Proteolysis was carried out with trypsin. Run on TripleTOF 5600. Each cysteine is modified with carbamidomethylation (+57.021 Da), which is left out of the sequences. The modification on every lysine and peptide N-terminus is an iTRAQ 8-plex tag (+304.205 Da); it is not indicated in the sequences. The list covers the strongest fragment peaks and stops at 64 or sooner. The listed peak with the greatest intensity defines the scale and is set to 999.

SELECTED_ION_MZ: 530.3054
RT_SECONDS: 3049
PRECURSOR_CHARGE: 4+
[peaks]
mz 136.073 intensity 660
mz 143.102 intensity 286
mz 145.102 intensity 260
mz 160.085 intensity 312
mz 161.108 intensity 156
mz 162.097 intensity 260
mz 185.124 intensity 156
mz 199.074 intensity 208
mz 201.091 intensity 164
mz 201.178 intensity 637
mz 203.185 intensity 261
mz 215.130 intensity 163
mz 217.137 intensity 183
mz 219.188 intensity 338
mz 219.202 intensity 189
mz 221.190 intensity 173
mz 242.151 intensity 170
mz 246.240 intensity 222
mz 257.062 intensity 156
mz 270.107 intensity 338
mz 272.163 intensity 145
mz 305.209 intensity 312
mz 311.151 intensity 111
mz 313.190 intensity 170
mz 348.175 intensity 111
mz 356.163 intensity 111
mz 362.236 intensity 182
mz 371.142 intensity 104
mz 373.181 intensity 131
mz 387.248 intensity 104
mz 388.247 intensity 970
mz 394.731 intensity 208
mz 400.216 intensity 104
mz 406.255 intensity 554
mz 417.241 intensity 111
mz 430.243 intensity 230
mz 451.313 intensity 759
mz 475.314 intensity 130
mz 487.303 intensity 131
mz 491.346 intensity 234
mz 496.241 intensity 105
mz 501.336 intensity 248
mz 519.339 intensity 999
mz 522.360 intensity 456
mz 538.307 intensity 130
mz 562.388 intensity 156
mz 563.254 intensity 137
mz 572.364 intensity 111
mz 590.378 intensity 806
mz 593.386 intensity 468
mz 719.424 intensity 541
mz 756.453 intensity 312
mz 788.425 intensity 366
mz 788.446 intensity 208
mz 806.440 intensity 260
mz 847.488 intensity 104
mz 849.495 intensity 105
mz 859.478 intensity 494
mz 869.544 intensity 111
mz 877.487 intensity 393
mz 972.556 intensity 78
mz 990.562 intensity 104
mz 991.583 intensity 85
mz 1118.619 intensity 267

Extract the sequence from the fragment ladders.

The precursor sits at m/z 530.3054 with charge 4+, so the neutral mass is 2117.192 Da.

In the y series, reading runs from the C-terminus and begins at water plus a proton (19.018):
y1 451.313: +432.295 = K(+304.21)
y2 522.360: +71.047 = A
y3 593.386: +71.026 = A
y4 756.453: +163.067 = Y
y5 869.544: +113.091 = L/I
Mass difference, last y ion to MH+: 1248.66 = an unassigned stretch

b series, read from the N-terminus, starting from a proton (1.007):
b1 406.255: +405.248 = T with the terminal +304.21
b2 519.339: +113.084 = L/I
b3 590.378: +71.039 = A
b4 719.424: +129.046 = E
b5 806.440: +87.016 = S
b6 877.487: +71.047 = A
b7 990.562: +113.075 = L/I
b8 1118.619: +128.057 = Q

From b 1118.619, y 869.544 and the neutral mass: 131.04 = M

Peptide match TLAESALQMLYAAK; calc. mass 2117.202 Da. Note that the steps do not separate L from I.

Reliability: 0.99
Explained peaks: {"136.073": "immonium Y", "305.209": "tag ion", "400.216": "SALQ internal", "406.255": "b1", "451.313": "y1", "491.346": "a2", "501.336": "b2-H2O", "519.339": "b2", "522.360": "y2", "562.388": "a3", "572.364": "b3-H2O", "590.378": "b3", "593.386": "y3", "719.424": "b4", "756.453": "y4", "788.446": "b5-H2O", "806.440": "b5", "849.495": "a6", "859.478": "b6-H2O", "869.544": "y5", "877.487": "b6", "972.556": "b7-H2O", "990.562": "b7", "1118.619": "b8"}